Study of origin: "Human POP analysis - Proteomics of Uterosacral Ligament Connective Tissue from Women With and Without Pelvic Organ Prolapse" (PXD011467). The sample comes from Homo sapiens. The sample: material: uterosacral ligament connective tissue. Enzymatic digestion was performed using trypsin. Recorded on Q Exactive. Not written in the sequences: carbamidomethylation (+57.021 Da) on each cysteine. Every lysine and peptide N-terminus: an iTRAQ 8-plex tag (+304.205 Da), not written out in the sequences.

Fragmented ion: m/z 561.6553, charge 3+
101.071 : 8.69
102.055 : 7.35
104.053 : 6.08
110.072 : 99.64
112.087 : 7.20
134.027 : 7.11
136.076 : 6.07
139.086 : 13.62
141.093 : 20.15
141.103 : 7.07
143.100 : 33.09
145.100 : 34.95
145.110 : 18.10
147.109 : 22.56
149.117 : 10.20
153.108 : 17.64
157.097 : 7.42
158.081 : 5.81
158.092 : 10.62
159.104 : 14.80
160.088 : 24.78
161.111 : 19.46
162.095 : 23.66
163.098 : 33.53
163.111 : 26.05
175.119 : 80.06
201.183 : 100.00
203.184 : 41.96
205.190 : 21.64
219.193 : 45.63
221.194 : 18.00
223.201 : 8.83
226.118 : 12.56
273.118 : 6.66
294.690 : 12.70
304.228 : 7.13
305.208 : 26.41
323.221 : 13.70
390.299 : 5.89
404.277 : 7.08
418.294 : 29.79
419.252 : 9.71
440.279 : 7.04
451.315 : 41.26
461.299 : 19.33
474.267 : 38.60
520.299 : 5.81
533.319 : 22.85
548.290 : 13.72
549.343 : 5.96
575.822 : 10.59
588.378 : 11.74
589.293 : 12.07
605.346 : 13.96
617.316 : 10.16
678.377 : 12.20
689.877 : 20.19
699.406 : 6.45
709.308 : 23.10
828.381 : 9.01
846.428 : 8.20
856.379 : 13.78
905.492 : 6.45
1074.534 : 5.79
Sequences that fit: {"LDKEN[Deamidated]AIDR": "about even", "LDKEN[Deamidated]ALDR": "about even"}
Measured neutral mass: 1681.944 Da
Identified fragments (best match): 175.119 [y1+], 474.267 [y4+], 589.293 [y5+], 575.822 [y7++], 418.294 [b1+], 533.319 [b2+], 605.346 [b5++], 158.092 [y1-NH3+], 273.118 [y2-NH3+], 390.299 [a1+], 102.055 [immonium E], 112.087 [immonium R-NH3]